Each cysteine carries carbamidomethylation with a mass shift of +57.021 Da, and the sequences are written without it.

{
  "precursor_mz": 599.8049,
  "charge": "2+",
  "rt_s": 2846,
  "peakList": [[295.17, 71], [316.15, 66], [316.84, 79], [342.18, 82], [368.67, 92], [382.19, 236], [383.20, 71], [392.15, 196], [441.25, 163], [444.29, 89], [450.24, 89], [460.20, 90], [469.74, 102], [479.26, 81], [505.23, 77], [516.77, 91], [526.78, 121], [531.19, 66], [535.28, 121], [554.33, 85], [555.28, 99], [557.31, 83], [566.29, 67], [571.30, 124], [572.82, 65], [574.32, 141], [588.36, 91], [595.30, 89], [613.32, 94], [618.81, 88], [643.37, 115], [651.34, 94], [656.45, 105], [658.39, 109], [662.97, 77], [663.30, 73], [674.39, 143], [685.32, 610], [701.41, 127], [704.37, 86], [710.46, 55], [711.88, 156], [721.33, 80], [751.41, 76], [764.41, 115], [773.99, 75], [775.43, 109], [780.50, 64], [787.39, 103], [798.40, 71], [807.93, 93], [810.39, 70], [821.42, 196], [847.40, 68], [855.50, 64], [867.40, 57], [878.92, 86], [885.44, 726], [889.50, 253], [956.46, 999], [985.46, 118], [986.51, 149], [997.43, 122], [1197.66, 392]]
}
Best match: EIASLDEFFK, confident
Modifications: none
Elemental formula: C56H83N11O18
Error: +2.9 ppm
Explained intensity: 37%
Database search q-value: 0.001
Observed mass: 1197.595 Da
Order taken from the database: D6-E7, F8-K10
Fragment ions: internal-SLD at 316.15 | internal-DEF at 392.15 | y3 at 441.25 | y8-H2O++ at 469.74 | internal-LDEF at 505.23 | y9-NH3++ at 526.78 | y9++ at 535.28 | y5 at 685.32 | y6 at 798.40 | y7 at 885.44 | y8 at 956.46

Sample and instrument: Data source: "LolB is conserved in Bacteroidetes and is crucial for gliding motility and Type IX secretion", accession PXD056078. Species sampled: Flavobacterium johnsoniae. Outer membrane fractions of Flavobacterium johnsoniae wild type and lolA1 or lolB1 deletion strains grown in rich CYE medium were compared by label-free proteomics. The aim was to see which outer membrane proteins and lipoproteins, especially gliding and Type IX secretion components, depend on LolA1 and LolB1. Protein cleavage by trypsin. Acquisition instrument: timsTOF Pro.